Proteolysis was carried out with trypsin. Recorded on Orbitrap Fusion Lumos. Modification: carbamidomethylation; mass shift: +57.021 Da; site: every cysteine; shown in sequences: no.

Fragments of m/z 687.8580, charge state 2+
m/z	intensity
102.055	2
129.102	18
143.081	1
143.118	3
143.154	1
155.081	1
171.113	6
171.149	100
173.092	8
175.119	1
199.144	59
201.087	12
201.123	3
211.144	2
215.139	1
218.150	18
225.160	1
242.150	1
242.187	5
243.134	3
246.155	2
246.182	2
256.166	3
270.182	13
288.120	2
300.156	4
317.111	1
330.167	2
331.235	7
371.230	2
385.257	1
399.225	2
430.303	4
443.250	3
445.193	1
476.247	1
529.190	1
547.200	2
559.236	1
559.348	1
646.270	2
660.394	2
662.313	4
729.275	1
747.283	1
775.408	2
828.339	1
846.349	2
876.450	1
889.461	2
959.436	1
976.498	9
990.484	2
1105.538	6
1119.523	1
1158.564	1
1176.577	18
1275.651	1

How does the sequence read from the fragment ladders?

The 2+ precursor at m/z 687.8580 corresponds to a neutral mass of 1373.701 Da.

Reading the y ions from the C-terminus, with water plus a proton (19.018) as the start:
y2 218.150: +199.132 = tentatively A + K, order unknown
y3 331.235: +113.085 = L/I
y4 430.303: +99.068 = V
y5 559.348: +129.045 = E
y6 660.394: +101.046 = T
y8 889.461: +229.067 = tentatively D + N, order unknown
y9 976.498: +87.037 = S
y10 1105.538: +129.040 = E
y11 1176.577: +71.039 = A
y12 1275.651: +99.074 = V
What is left from the last y ion to MH+: 99.06 = V

b series, read from the N-terminus, starting from a proton (1.007):
b2 199.144: +198.137 = tentatively V + V
b3 270.182: +71.038 = A
b4 399.225: +129.043 = E

From these steps alone: VVAES[229.067 Da]TEVL[199.132 Da]. Mass does not tell L from I, so L stands for either.

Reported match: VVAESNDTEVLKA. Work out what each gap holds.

229.067 Da is ND, whose residues add up to 229.070.
199.132 Da is KA, whose residues add up to 199.132.
The whole peptide comes to 1373.704 Da, against 1373.701 measured.

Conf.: 0.99
Annotation: a2 (171.149); b2 (199.144); y11 (1176.577); y2 (218.150); b3 (270.182); int. AE (201.087); y9 (976.498); int. AE-CO (173.092); y3 (331.235); int. VA (171.113); y10 (1105.538); a3 (242.187); y4 (430.303); int. VAE (300.156); y2-NH3 (201.123); int. VA-CO (143.118); int. TEVL (443.250); y6 (660.394); y8 (889.461); int. TEV (330.167); int. AES (288.120); immonium E (102.055); a4 (371.230); b4 (399.225); y5 (559.348); y11-H2O (1158.564); int. DTEV (445.193); int. SND (317.111); y12 (1275.651)